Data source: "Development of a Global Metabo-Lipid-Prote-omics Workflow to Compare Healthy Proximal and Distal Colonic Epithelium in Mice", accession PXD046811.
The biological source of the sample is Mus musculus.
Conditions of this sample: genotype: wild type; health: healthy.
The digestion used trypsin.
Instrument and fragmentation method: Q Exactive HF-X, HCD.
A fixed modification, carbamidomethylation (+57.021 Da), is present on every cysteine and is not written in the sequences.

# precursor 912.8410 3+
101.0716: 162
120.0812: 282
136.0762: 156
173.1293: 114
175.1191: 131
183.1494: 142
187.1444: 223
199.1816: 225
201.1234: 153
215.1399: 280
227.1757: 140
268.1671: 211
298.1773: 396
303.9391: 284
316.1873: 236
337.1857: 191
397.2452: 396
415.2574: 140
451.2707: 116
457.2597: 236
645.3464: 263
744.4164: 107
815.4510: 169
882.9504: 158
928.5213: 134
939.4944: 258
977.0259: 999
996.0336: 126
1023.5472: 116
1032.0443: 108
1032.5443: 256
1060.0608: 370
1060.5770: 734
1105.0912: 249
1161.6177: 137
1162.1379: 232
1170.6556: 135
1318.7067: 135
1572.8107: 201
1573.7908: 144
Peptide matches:
1) TLTVLGAQPGLLSAEDLELAVGHLYR	99%
Elemental formula: C123H202N32O38 | Monoisotopic mass: 2735.4858 Da | Precursor mass error: +5.6 ppm | Bonds covered: 13 of 25 | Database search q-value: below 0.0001
Annotation: imm. Q (101.0716); imm. Y (136.0762); internal-TV-CO (173.1293); y1 (175.1191); a2 (187.1444); internal-LL-CO (199.1816); internal-TV (201.1234); b2 (215.1399); internal-LL (227.1757); internal-PGL (268.1671); b3-H2O (298.1773); b3 (316.1873); b4-H2O (397.2452); b4 (415.2574); y3 (451.2707); y5 (645.3464); y6 (744.4164); y7 (815.4510); y8 (928.5213); y18^2 (977.0259); y19-H2O^2 (1032.0443); y19-NH3^2 (1032.5443); y21^2 (1105.0912); y22^2 (1161.6177); y10 (1170.6556); y14 (1572.8107)